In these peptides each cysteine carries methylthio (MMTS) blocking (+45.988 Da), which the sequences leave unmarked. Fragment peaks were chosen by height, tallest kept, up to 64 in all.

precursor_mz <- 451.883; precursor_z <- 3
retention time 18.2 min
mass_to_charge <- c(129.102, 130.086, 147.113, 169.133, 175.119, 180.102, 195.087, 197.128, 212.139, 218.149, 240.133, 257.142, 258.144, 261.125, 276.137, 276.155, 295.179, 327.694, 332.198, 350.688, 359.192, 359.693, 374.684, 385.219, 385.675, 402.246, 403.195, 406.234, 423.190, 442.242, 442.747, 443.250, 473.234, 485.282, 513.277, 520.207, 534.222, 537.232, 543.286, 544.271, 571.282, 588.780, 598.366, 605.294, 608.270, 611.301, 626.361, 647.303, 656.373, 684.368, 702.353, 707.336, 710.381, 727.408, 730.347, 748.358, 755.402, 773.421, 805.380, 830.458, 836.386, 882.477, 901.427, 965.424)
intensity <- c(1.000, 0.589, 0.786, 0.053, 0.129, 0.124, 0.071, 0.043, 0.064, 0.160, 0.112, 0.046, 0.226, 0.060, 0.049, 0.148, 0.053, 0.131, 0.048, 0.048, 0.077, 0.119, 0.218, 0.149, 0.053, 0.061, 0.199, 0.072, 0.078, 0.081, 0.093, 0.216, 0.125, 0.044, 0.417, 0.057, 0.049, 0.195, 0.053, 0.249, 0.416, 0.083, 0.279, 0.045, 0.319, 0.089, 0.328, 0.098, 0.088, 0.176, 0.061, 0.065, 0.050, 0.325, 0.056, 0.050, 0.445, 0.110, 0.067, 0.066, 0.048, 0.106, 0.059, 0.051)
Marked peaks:
- 129.102: y1-H2O
- 130.086: y1-NH3
- 147.113: y1
- 197.128: b2-CH4SO
- 258.144: y2-H2O
- 261.125: b2
- 276.155: y2
- 359.192: y3-CH4SO
- 423.190: y3
- 473.234: y4-CH4SO
- 520.207: y4-NH3
- 534.222: internal M[Oxidation]KEE
- 537.232: y4
- 544.271: y5-CH4SO
- 608.270: y5
- 647.303: b5
- 707.336: y6
- 836.386: y7
- 901.427: y8-CH4SO
- 965.424: y8
Call: LM[Oxidation]KEEVANM[Oxidation]EK [0.99]
Mods: oxidation on M2 and oxidation on M9; Elemental formula: C55H96N14O21S2; Explained intensity: 43%; Backbone bonds with an ion: 9 of 10; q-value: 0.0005; Order taken from the database: L1-M2
Probable second peptide in the scan: RVEQLEK (2+), giving b3 385.219, b4 513.277, b5 626.361, b6 755.402

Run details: The material is from Marchantia polymorpha. Proteolysis: trypsin. MS instrument: Orbitrap Exploris 480 | fragmentation: HCD.